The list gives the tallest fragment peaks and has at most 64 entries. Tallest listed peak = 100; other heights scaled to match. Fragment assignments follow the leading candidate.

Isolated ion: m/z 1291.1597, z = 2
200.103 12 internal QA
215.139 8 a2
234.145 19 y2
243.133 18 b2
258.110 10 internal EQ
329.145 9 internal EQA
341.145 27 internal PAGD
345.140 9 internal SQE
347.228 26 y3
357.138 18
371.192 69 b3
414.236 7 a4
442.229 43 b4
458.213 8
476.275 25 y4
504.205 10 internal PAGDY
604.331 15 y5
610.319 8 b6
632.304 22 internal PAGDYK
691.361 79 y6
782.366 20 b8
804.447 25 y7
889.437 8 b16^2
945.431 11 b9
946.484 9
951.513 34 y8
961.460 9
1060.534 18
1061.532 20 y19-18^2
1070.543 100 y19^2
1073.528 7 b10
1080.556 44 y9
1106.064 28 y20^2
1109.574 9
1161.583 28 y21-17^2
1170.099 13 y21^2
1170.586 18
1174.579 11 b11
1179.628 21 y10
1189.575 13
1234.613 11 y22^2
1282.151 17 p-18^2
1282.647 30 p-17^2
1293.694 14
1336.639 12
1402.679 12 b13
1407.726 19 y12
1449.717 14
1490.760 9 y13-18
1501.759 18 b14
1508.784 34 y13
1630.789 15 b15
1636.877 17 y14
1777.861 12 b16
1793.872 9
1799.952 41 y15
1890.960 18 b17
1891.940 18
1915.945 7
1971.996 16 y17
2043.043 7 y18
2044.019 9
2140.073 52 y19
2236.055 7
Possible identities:
* IEQAPAGDYKTDLVEFISQELSK (confidence 0.99)
Modified residues: none | Formula: C115H181N27O40 | Calculated monoisotopic mass: 2580.2959 Da | Precursor mass error: +3.5 ppm | Explained intensity: 85% | Backbone bonds with an ion: 19 of 22 | Organism: Nasonia vitripennis | Measured neutral mass: 2580.305 Da

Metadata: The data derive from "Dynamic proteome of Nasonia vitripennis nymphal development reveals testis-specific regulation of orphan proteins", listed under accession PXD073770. This one is from Nasonia vitripennis. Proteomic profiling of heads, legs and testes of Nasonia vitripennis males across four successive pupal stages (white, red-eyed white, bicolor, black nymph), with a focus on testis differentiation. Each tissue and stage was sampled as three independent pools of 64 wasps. Protease for the digest: trypsin. Acquisition was done on Q Exactive HF.